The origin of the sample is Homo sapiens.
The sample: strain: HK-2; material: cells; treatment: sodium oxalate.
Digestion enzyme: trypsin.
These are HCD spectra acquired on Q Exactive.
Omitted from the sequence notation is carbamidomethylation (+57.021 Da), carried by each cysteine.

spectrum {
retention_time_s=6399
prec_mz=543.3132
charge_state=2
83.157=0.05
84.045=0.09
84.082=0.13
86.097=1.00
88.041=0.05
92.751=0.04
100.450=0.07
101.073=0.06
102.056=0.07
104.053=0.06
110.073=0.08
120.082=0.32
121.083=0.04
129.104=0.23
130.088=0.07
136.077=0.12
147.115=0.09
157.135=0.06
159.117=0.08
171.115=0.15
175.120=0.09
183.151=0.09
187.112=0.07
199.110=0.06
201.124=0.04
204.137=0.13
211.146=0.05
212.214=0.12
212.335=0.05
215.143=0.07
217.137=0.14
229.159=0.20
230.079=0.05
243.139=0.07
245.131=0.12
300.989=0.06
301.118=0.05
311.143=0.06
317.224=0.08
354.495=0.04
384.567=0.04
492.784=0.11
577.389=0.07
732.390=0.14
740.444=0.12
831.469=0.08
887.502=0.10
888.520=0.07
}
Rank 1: TPFYFILGK
Probability: 99%
Formula: C56H80N10O12; Calculated monoisotopic mass: 1084.5957 Da; Taxon: Homo sapiens; Observed mass: 1084.612 Da; Cleavage: one end was not made by the enzyme
Assignments:
immonium L/I	86.097
immonium F	120.082
y1-H2O	129.104
a2	171.115
internal PF-CO	217.137
y2	204.137
immonium K-NH3	84.082
y6	740.444
internal PF	245.131
immonium Y	136.077
y8 2+	492.784
y1	147.115
y3	317.224
y2-NH3	187.112
y1-NH3	130.088
b2	199.110
internal FY	311.143
immonium F iso1	121.083